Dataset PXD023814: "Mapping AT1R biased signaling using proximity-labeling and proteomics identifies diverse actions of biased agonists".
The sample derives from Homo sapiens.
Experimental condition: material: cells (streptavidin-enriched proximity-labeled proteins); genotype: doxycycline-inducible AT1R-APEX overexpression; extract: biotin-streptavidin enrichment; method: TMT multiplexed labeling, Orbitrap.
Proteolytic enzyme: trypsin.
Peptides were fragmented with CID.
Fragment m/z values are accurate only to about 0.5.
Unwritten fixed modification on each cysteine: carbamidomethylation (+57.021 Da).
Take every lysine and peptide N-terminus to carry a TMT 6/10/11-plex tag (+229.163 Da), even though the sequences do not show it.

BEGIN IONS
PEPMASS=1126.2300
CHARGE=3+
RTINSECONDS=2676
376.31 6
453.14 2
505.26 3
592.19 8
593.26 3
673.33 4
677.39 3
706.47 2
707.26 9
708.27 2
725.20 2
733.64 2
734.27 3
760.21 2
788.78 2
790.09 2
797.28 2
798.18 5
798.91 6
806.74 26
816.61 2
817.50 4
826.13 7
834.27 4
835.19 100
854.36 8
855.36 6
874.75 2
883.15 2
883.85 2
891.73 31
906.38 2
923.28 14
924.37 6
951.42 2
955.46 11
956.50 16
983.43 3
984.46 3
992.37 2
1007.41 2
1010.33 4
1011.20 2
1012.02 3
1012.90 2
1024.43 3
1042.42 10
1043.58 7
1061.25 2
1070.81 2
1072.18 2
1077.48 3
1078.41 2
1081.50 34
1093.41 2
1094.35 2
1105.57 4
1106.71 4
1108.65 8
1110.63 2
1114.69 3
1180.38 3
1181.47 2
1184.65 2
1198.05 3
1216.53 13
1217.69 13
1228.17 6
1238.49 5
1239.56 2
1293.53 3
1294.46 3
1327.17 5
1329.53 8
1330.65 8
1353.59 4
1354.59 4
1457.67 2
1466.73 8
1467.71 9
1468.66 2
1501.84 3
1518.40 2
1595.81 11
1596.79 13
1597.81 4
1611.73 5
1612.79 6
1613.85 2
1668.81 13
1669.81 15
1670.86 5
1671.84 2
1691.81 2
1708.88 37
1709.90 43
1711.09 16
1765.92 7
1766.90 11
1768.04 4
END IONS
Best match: ISENSYSLDDLEIGPGQLSSSTFDSEK
P(correct): 99%
Other contenders: none close
Modified residues: only the fixed ones; Elemental formula: C140[13C]8H232N32[15N]2O55; Share of listed intensity explained: 69%; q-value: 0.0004; Protein: LIM domain and actin-binding protein 1 (LIMA1, Q9UHB6); Residues: 224-250; Organism: Homo sapiens; Precursor neutral mass: 3375.668 Da; Residues the ladder does not order: I1-N4, L8-D9, P15-G16
Peak annotations:
y14^2	835.19
b13 M+1	1709.90
b13	1708.88
b18^2	1081.50
y15^2	891.73
y13^2	806.74
y14 M+1	1669.81
b6	923.28
y14	1668.81
y9	1216.53
b12 M+1	1596.79
y6	955.46
b12	1595.81
y7	1042.42
y4	707.26
y5	854.36
y3	592.19
y10	1329.53
b11	1466.73
y10 M+1	1330.65
b14	1765.92
y7 M+1	1043.58
b6 M+1	924.37
y1	376.31
y13 M+1	1612.79
b9	1238.49
y13	1611.73
b8-H2O	1105.57
b7	1010.33
b10	1353.59
b4	673.33
b10 M+1	1354.59
b8-H2O M+1	1106.71
y2	505.26
y3 M+1	593.26
b5	760.21
b9 M+1	1239.56
b7 M+1	1011.20
y11	1457.67
y4 M+1	708.27